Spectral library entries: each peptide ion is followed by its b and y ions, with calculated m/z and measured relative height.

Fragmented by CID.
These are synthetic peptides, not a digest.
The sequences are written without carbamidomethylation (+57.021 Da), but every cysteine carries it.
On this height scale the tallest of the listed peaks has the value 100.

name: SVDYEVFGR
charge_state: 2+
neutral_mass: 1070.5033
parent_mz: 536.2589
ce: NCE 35
peak_list:
- [187.11, 14.0, "b2"]
- [232.14, 10.0, "y2"]
- [302.13, 12.0, "b3"]
- [379.21, 26.0, "y3"]
- [443.21, 5.0, "y7++"]
- [465.20, 9.0, "b4"]
- [478.28, 25.0, "y4"]
- [594.24, 11.0, "b5"]
- [607.32, 27.0, "y5"]
- [693.31, 12.0, "b6"]
- [770.38, 20.0, "y6"]
- [840.38, 6.0, "b7"]
- [885.41, 100.0, "y7"]
- [897.40, 2.0, "b8"]

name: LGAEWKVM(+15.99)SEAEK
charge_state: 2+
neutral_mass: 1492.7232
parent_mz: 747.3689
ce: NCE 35
peak_list:
- [242.15, 7.0, "b3"]
- [276.16, 10.5, "y2"]
- [343.19, 8.8, "b6++"]
- [347.19, 31.6, "y3"]
- [355.65, 3.5, "y6++"]
- [371.19, 24.6, "b4"]
- [466.24, 5.3, "b8++"]
- [469.24, 5.3, "y8++"]
- [476.24, 10.5, "y4"]
- [509.75, 1.8, "b9++"]
- [557.27, 36.8, "b5"]
- [562.28, 26.3, "y9++"]
- [563.27, 42.1, "y5"]
- [574.28, 3.5, "b10++"]
- [609.79, 10.5, "b11++"]
- [626.80, 15.8, "y10++"]
- [662.32, 33.3, "y11++"]
- [674.32, 10.5, "b12++"]
- [685.37, 36.8, "b6"]
- [690.83, 43.8, "y12++"]
- [710.30, 57.9, "y6"]
- [784.44, 42.1, "b7"]
- [809.37, 100.0, "y7"]
- [931.47, 19.3, "b8"]
- [937.47, 86.0, "y8"]
- [1018.50, 7.0, "b9"]
- [1123.55, 63.1, "y9"]
- [1147.55, 28.1, "b10"]
- [1218.58, 14.0, "b11"]
- [1252.59, 7.0, "y10"]
- [1347.62, 26.3, "b12"]

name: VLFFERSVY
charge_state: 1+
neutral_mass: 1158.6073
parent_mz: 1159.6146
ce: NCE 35
peak_list:
- [360.23, 5.0, "b3"]
- [368.18, 1.0, "y3"]
- [507.30, 13.0, "b4"]
- [524.28, 67.0, "y4"]
- [636.34, 12.0, "b5"]
- [653.33, 8.0, "y5"]
- [792.44, 100.0, "b6"]
- [800.39, 15.0, "y6"]
- [879.47, 58.0, "b7"]
- [947.46, 22.0, "y7"]
- [978.54, 76.0, "b8"]
- [1060.55, 4.0, "y8"]